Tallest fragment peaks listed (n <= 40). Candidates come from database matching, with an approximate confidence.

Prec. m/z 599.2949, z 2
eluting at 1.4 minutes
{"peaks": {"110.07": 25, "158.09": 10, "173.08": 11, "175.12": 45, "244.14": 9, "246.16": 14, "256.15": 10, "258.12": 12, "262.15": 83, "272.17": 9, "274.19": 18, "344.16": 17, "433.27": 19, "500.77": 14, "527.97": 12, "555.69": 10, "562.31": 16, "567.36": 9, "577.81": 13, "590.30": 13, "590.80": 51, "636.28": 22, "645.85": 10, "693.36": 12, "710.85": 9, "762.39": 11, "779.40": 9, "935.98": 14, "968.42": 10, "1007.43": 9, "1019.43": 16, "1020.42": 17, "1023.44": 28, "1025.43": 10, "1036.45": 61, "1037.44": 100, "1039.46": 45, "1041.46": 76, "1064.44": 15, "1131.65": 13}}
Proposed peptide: (tmtpro)-QEMNESR
Estimated probability: 0.95
Elemental formula: C41[13C]7H81N13[15N]2O18S; Organism: Homo sapiens; Neutral mass: 1196.575 Da; Order not fixed by the main ion series: N4-E5
Explained peaks:
y1-NH3: 158.09
y1: 175.12
y2-H2O: 244.14
y2: 262.15
b1: 433.27
b2: 562.31
precursor-H2O^2: 590.30
y5: 636.28
b3: 693.36

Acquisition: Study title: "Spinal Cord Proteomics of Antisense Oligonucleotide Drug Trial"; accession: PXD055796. Biological source: Homo sapiens. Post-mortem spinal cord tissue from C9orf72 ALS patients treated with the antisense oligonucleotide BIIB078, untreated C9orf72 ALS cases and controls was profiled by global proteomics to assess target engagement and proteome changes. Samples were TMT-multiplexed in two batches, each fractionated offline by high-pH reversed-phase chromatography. Sample details: run type: fraction series; material: spinal cord tissue; extract: high-pH reversed-phase peptide fraction; fraction: 23. Peptides were produced with trypsin as the protease. Fragmentation: HCD; instrument: Orbitrap Astral.